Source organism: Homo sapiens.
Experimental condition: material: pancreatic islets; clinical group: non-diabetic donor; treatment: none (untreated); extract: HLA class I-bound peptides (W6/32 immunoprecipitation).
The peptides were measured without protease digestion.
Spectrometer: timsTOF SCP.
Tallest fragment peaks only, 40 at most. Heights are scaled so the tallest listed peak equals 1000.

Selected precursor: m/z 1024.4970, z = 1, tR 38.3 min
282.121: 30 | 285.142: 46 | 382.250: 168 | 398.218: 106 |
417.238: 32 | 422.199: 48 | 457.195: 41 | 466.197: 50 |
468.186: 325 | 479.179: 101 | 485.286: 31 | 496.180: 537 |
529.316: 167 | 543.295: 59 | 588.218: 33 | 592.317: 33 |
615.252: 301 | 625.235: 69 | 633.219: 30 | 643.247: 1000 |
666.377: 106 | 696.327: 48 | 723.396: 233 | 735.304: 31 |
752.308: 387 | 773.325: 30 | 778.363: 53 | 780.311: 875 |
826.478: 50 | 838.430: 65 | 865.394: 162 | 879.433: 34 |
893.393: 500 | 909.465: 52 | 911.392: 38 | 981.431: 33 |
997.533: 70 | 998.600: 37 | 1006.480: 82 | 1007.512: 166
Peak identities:
382.250 y3 +HLI
529.316 y4 +F
666.377 y5 +H
723.396 y6 +G
838.430 y7 +D
909.465 y8 +A
496.180 b5
643.247 b6 +F
780.311 b7 +H
893.393 b8 +L
625.235 b6-H2O
468.186 a5
615.252 a6
752.308 a7
865.394 a8
1006.480 p-H2O
398.218 internal-FHL
422.199 internal-HFH
Putative peptide: DADGHFHLI
Conf.: 99%
Monoisotopic mass: 1023.4774 Da